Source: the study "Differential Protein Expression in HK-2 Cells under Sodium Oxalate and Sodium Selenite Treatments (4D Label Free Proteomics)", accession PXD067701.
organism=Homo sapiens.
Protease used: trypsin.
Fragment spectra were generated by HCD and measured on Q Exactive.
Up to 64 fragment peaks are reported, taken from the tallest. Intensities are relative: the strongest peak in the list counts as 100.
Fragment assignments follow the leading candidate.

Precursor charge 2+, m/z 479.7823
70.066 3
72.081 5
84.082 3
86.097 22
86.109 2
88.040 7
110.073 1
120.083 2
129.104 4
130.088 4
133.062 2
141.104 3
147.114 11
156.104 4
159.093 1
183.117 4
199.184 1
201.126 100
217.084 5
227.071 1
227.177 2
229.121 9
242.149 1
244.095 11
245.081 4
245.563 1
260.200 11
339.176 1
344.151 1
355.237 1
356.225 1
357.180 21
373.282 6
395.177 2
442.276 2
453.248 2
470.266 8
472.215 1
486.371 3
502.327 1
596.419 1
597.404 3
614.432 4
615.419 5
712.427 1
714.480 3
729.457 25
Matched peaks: 147.114 is y1; 260.200 is y2; 373.282 is y3; 502.327 is y4; 615.419 is y5; 714.480 is y6; 245.081 is b2; 344.151 is b3; 129.104 is y1-H2O; 130.088 is y1-NH3; 597.404 is y5-H2O; 227.071 is b2-H2O; 88.040 is a1; 217.084 is a2; 72.081 is imm V; 84.082 is imm K-NH3; 86.097 is imm L/I
Interpretation: DEVLEILK
Reliability: confident, 99%
Modified residues: none
Intensity explained: 30%
Cleavages seen: 6 of 7
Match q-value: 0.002
Species: Homo sapiens
Neutral mass: 957.550 Da
Specificity: one end was not made by the enzyme
Order taken from the database: D1-E2